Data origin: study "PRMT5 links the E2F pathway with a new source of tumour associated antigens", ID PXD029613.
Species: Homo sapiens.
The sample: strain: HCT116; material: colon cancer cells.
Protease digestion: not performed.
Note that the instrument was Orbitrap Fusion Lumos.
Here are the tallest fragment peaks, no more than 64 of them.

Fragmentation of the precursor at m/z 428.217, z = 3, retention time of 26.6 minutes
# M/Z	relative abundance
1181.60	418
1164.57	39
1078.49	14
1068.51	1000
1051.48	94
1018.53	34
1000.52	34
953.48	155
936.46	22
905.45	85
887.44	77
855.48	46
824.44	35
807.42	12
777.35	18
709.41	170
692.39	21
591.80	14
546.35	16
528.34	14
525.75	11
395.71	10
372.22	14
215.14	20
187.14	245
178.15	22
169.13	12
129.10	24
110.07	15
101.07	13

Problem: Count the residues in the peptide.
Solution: Peptide length = 10 residues.

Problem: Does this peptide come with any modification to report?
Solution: No, none to report.

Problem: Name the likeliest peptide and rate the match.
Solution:
1. TLDEDSRRKY [confident, 99%]

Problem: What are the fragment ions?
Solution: {"709.41": "y5+", "824.44": "y6+", "953.48": "y7+", "1068.51": "y8+", "1181.60": "y9+", "215.14": "b2+", "692.39": "y5-NH3+", "807.42": "y6-NH3+", "936.46": "y7-NH3+", "1051.48": "y8-NH3+", "525.75": "y8-H2O++", "1164.57": "y9-NH3+", "187.14": "a2+", "528.34": "int SRRK"}